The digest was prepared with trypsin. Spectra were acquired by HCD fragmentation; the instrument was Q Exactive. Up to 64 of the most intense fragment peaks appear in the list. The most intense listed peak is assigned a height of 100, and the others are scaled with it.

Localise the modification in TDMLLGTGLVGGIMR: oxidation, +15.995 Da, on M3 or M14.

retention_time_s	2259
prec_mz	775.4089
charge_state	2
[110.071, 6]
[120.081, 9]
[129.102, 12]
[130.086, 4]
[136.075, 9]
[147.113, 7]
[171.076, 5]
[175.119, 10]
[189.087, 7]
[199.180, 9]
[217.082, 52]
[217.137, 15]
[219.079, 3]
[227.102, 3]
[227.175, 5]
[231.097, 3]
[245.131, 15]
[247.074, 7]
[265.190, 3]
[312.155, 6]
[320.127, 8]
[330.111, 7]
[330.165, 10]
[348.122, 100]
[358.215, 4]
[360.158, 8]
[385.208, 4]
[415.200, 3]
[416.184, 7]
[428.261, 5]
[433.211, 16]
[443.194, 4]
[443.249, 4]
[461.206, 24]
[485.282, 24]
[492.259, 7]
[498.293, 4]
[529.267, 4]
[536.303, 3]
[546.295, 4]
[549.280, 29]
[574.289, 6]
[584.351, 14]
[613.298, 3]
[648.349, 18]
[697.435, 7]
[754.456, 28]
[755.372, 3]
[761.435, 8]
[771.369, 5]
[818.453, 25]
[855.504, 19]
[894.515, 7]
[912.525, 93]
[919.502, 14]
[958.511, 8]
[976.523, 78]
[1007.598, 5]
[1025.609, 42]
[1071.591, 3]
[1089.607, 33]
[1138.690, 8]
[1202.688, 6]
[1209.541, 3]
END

With the modification at M14, the peptide reads TDMLLGTGLVGGIM(ox)R. Modification at M14 explains b3+ at 348.122, y10+ at 976.523 and y11+ at 1089.607; modification at M3 does not.

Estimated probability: 99%
Interpreted peaks: 175.119 -> y1+, 189.087 -> a2+, 199.180 -> int(LL-CO), 217.082 -> b2+, 217.137 -> int(ML-CO), 219.079 -> int(DM-CO), 227.175 -> int(LL), 245.131 -> int(ML), 247.074 -> int(DM), 320.127 -> a3+, 330.111 -> b3-H2O+, 348.122 -> b3+, 358.215 -> int(MLL), 360.158 -> int(DML), 428.261 -> y4-CH4SO+, 433.211 -> a4+, 443.194 -> b4-H2O+, 461.206 -> b4+, 485.282 -> y5-CH4SO+, 492.259 -> y4+, 536.303 -> y11-H2O++, 546.295 -> a5+, 549.280 -> y5+, 574.289 -> b5+, 584.351 -> y6-CH4SO+, 613.298 -> b6-H2O+, 648.349 -> y6+, 697.435 -> y7-CH4SO+, 754.456 -> y8-CH4SO+, 761.435 -> y7+, 771.369 -> b8-H2O+, 818.453 -> y8+, 855.504 -> y9-CH4SO+, 912.525 -> y10-CH4SO+, 919.502 -> y9+, 958.511 -> y10-H2O+, 976.523 -> y10+, 1025.609 -> y11-CH4SO+, 1071.591 -> y11-H2O+, 1089.607 -> y11+, 1138.690 -> y12-CH4SO+, 1202.688 -> y12+